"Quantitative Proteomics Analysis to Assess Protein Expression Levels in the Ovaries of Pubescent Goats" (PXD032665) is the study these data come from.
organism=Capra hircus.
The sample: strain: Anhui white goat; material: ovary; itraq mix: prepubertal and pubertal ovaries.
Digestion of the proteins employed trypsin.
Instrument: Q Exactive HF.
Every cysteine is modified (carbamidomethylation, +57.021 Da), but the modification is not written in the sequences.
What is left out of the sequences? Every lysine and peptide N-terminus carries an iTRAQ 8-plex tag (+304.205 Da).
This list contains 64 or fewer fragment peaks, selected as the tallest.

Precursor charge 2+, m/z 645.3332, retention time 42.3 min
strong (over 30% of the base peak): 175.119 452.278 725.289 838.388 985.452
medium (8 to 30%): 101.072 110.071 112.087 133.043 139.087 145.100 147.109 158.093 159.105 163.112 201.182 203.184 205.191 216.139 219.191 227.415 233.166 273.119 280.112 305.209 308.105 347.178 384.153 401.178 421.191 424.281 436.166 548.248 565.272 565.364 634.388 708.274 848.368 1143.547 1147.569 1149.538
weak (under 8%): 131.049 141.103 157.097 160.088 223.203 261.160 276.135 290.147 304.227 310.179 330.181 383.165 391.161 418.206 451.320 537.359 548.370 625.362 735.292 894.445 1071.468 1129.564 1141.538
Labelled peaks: y1+ +R = 175.119, y2+ +D = 290.147, y3+ +Q = 418.206, y4+ +F = 565.272, y6+ +IC = 838.388, b1+ +F = 452.278, b2+ +I = 565.364, y1-NH3+ = 158.093, y2-NH3+ = 273.119, y3-NH3+ = 401.178, y4-NH3+ = 548.248, y5-NH3+ = 708.274, a1+ = 424.281, int(FQD) = 391.161, int(ICF) = 421.191, int(CFQ) = 436.166, immonium Q = 101.072, immonium R-NH3 = 112.087, immonium C(cam) = 133.043
Putative IDs:
- FICFQDR, very strong, 99%
Intensity explained: 41%
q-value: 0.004
Precursor neutral mass: 1288.652 Da